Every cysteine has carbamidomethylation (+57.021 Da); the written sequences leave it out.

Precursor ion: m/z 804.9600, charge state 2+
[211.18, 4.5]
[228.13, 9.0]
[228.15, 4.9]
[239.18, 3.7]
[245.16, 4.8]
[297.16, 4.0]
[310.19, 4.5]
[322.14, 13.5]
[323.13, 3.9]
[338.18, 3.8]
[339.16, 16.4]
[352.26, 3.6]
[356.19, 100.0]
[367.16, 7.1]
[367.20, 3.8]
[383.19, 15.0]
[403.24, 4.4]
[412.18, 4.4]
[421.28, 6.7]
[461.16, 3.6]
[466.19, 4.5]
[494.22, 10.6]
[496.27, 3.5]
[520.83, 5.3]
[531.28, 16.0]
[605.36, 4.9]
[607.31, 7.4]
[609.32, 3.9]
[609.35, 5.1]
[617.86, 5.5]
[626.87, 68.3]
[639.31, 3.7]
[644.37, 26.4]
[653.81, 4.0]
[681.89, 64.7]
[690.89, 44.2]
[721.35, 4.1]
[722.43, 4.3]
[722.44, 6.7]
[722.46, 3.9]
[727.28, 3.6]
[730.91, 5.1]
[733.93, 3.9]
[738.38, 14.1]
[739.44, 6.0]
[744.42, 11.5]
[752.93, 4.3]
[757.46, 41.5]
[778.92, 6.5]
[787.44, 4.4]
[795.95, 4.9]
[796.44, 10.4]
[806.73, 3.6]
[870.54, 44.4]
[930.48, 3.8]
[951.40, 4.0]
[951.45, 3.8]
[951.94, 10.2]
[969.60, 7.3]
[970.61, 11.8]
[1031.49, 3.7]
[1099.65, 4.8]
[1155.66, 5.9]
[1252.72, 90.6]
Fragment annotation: 228.13 = b2; 338.18 = b3-H2O; 339.16 = b3-NH3; 356.19 = b3; 383.19 = int. PGEV; 412.18 = int. QPGE; 531.28 = y4; 617.86 = y11-H2O²⁺; 626.87 = y11²⁺; 639.31 = b6; 644.37 = y5; 681.89 = y12-H2O²⁺; 690.89 = y12²⁺; 721.35 = b7-NH3; 738.38 = b7; 739.44 = y6-H2O; 757.46 = y6; 795.95 = p-NH3²⁺; 870.54 = y7; 969.60 = y8; 970.61 = y8 13C; 1155.66 = y10; 1252.72 = y11
Rank 1: NLQPGEVLLLENLR isolated at M+1 (high, 90%)
PTMs: none
Molecular formula: C71H122N20O22
Calculated monoisotopic mass: 1606.9043 Da
Bond coverage: 8 of 13
Neutral mass: 1607.905 Da (M+1 peak)

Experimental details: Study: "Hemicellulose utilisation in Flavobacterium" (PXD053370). The sample material stems from Flavobacterium sp. F52. Recorded for this sample: strain: DSM2064 (UW101); material: whole cells; medium: minimal A medium with xyloglucan. Enzyme used for proteolysis: trypsin. Data were collected on Orbitrap Fusion.